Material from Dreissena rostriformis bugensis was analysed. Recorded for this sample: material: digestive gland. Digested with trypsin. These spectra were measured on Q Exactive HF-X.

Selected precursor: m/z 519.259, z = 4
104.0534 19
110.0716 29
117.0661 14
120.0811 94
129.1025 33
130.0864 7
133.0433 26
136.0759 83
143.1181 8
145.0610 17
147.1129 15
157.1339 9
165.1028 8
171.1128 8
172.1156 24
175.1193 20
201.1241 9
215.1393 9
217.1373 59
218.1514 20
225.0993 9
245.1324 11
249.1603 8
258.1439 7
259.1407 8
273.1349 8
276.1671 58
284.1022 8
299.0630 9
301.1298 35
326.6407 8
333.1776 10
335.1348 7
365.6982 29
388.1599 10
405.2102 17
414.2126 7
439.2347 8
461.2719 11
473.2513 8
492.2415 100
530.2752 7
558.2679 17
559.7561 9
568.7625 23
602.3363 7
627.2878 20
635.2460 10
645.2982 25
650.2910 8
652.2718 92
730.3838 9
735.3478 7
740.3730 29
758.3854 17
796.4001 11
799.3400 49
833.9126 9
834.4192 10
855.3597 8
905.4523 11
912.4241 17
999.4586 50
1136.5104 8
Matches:
1) MIYGNYETGKDDLIKDAK (good, 90%)
Modified residues: none
Elemental formula: C91H144N22O31S
Calculated monoisotopic mass: 2073.0089 Da
Intensity explained: 24%
Neutral mass: 2073.007 Da
Order taken from the database: M1-I2, G4-E7, T8-I14
Explained peaks:
y1	147.11
y2	218.15
y3	333.18
y4	461.27
y11 2+	602.34
y15 2+	833.91
b2	245.13
y1-H2O	129.10
y1-NH3	130.09
y2-NH3	201.12
y14-H2O 2+	796.40
a2	217.14
int(YGN)	335.13
M immonium	104.05
Y immonium	136.08
y15 2+ isotope	834.42